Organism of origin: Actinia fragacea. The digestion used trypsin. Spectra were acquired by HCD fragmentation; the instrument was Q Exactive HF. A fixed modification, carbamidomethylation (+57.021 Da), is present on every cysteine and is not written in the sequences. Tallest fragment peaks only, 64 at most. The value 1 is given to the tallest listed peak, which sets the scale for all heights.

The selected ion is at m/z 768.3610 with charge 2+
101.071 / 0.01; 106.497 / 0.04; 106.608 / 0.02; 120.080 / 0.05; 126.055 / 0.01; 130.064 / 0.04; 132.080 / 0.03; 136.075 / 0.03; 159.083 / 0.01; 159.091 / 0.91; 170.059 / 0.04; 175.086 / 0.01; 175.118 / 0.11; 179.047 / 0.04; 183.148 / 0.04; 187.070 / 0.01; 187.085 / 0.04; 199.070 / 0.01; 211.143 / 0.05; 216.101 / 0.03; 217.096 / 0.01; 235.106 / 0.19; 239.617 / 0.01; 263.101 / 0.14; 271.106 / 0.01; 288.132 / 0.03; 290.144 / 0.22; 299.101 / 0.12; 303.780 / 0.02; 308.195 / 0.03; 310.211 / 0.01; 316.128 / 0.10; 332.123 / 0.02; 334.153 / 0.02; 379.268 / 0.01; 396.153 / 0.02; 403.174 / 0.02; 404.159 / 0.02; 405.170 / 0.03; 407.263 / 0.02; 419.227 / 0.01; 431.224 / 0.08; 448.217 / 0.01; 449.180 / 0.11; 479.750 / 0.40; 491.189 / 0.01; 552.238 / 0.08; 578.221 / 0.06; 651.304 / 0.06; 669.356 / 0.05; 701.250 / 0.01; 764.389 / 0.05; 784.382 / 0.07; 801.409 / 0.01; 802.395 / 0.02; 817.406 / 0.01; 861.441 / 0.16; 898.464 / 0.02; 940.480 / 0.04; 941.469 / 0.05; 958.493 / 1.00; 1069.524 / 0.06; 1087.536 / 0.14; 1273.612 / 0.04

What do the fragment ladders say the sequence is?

Precursor at m/z 768.3610 and 2+, hence neutral mass 1534.707 Da.

y series from the C-terminal end, starting value H2O + H+ (19.018):
y1 175.118: +156.100 = R
y2 290.144: +115.026 = D
y3 405.170: +115.026 = D
y4 552.238: +147.068 = F
y5 651.304: +99.066 = V
y6 764.389: +113.085 = L/I
y7 861.441: +97.052 = P
y8 958.493: +97.052 = P
y9 1087.536: +129.043 = E
y10 1273.612: +186.076 = W
Last y ion to MH+: 262.10 = a gap consistent with D + F

b ions read from the N-terminal end; the starting point is a proton (1.007):
b2 263.101: +262.094 = a gap consistent with D + F, or M + M
b3 449.180: +186.079 = W
b4 578.221: +129.041 = E

From these steps alone: <262.094>WEPPLVFDDR. Mass does not tell L from I, so L stands for either.

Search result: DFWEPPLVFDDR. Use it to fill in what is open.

262.094 Da is DF, whose residues add up to 262.095.
The whole peptide comes to 1534.709 Da, against 1534.707 measured.

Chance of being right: 0.99
Labelled peaks: y8 at 958.493, Imm-W at 159.091, y8++ at 479.750, y2 at 290.144, a2 at 235.106, y7 at 861.441, y9 at 1087.536, b2 at 263.101, b3 at 449.180, y1 at 175.118, internal WE at 316.128, y7++ at 431.224, y4 at 552.238, b4 at 578.221, y9-H2O at 1069.524, y5 at 651.304, y6 at 764.389, internal PPLVFD at 669.356, internal PL at 211.143, Imm-F at 120.080, y8-NH3 at 941.469, y10 at 1273.612, y8-H2O at 940.480, internal PL-CO at 183.148, internal WE-CO at 288.132, y3 at 405.170, internal PPL at 308.195, internal PPLV at 407.263, internal FW at 334.153, internal PLV at 310.211